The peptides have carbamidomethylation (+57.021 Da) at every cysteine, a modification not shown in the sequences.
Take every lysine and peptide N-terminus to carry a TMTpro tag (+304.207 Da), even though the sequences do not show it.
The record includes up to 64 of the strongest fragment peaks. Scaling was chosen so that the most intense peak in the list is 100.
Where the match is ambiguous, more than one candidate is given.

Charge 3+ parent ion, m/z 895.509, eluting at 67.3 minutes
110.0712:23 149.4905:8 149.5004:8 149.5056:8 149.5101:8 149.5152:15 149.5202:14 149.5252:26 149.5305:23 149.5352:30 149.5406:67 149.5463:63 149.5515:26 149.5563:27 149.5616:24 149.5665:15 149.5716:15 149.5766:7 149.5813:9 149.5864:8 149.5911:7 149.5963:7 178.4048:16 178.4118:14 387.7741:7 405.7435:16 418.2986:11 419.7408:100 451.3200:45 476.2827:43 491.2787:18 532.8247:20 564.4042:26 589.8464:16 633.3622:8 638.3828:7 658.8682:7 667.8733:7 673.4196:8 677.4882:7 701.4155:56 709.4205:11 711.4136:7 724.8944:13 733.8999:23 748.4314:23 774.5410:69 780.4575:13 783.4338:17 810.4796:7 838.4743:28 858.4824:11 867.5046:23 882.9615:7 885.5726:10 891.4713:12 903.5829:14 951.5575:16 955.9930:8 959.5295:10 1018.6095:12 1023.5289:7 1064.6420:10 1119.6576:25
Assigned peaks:
- y1, 451.3200
- y2, 564.4042
- y3, 677.4882
- y4, 774.5410
- y4 2+, 387.7741
- y5, 903.5829
- y6, 1018.6095
- y7, 1119.6576
- b2, 491.2787
- b4, 701.4155
- b5, 838.4743
- b5 2+, 419.7408
- b6, 951.5575
- b6 2+, 476.2827
- b7, 1064.6420
- b7 2+, 532.8247
- b8 2+, 589.8464
- b9 2+, 633.3622
- b11 2+, 733.8999
- b12 2+, 783.4338
- b14 2+, 891.4713
- b15 2+, 955.9930
- y5-H2O, 885.5726
- y13-H2O 2+, 858.4824
- b10-H2O 2+, 667.8733
- b11-H2O 2+, 724.8944
- b14-NH3 2+, 882.9615
- a4, 673.4196
- a5, 810.4796
- immonium H, 110.0712
Ranked matches:
  GEPLHIINSSNVTDEPLLK	0.99
Modified residues: only the fixed ones
Intensity explained: 53%
Bonds covered: 15 of 18
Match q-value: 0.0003
Protein: Intermembrane lipid transfer protein VPS13C (VPS13C, Q709C8)
Position in protein: 1489-1507
Precursor neutral mass: 2683.505 Da
Stretches of unproven order: G1-E2, P3-L4, S10-N11
Likely co-fragmented peptide: VYAAATEDM(+15.99)DCLTFGSPVLM(+15.99)R [z=3] - b3 638.3828, b4 709.4205, b5 780.4575, y9 1023.5289

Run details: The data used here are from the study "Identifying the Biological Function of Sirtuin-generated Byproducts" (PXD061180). Source organism: Homo sapiens. Sample details: strain: HCT116; material: cell lysate; extract: soluble fraction after 48-58 °C heat gradient; multiplexed treatments: water control, O-acetyl-ADP-ribose, ADP-ribose, nicotinamide, NAD, AMP (1 mM each). Proteins were digested with trypsin. Setup: Orbitrap Fusion Lumos, HCD.